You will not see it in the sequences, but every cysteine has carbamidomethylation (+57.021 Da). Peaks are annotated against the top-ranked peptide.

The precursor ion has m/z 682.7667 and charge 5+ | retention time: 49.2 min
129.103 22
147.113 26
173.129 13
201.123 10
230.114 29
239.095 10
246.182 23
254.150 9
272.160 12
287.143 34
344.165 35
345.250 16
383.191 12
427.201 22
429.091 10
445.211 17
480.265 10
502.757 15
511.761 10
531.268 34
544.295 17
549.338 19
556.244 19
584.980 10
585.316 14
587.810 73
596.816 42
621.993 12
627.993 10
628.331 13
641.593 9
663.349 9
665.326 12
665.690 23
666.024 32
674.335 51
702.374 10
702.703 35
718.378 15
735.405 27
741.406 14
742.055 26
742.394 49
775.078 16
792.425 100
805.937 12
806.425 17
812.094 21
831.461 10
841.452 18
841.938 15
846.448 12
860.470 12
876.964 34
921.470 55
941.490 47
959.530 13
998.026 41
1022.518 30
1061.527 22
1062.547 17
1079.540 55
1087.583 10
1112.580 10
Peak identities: 147.113: y1, 860.470: y7, 741.406: y12^2, 841.452: y14^2, 876.964: y15^2, 584.980: y15^3, 941.490: y16^2, 627.993: y16^3, 998.026: y17^2, 665.690: y17^3, 1112.580: y19^2, 742.055: y19^3, 775.078: y20^3, 201.123: b2, 718.378: b6, 831.461: b7, 959.530: b8, 480.265: b8^2, 1087.583: b9, 544.295: b9^2, 129.103: y1-H2O, 585.316: b10-NH3^2, 173.129: a2, 628.331: y16^3 M+1, 666.024: y17^3 M+1, 742.394: y19^3 M+1
Sequence: ISKLEM[+15.9949]LQQVTQLEAAEHLQSRPPQMLFK
Assignment confidence: 0.99
Other candidates: n/a
Molecular formula: C150H249N41O45S2 | Precursor error: +2.2 ppm | Intensity explained: 35% | Source protein: Testis-specific protein TEX28 (TEX28, O15482)

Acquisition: The sample was obtained from Homo sapiens. The proteins underwent trypsin digestion. The data were collected using HCD fragmentation.